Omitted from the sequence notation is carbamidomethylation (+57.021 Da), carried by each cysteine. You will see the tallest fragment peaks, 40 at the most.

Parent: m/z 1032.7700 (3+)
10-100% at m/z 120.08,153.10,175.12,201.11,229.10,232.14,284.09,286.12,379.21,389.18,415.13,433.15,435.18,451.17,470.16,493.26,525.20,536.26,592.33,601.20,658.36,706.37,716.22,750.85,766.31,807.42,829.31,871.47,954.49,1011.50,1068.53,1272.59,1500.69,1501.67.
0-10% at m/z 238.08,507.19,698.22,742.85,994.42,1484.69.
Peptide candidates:
1. N[Deamidated]GEEGMDIDDPFSGFPMGMGGFTNVNFGR - 90%
Theoretical neutral mass: 3095.2736 Da
Intensity explained: 61%
Protein match: DnaJ homolog subfamily B member 1 (DNAJB1, P25685)
Protein's organism: Homo sapiens
Precursor neutral mass: 3095.288 Da
Residues whose order the peaks leave open: G2-F15, P16-M19
Ions assigned:
175.12: y1+
232.14: y2+
379.21: y3+
493.26: y4+
592.33: y5+
706.37: y6+
807.42: y7+
954.49: y8+
1011.50: y9+
1068.53: y10+
1484.69: y14+
742.85: y14++
994.42: y28+++
284.09: b3-H2O+
470.16: b5-H2O+
601.20: b6-H2O+
716.22: b7-H2O+
829.31: b8-H2O+
201.11: int(PM-CO)
229.10: int(PM)
286.12: int(PMG)
389.18: int(PFSG)
536.26: int(PFSGF)
120.08: immonium F

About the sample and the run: Species sampled: Homo sapiens. The sample was digested using trypsin. Fragmentation method: HCD.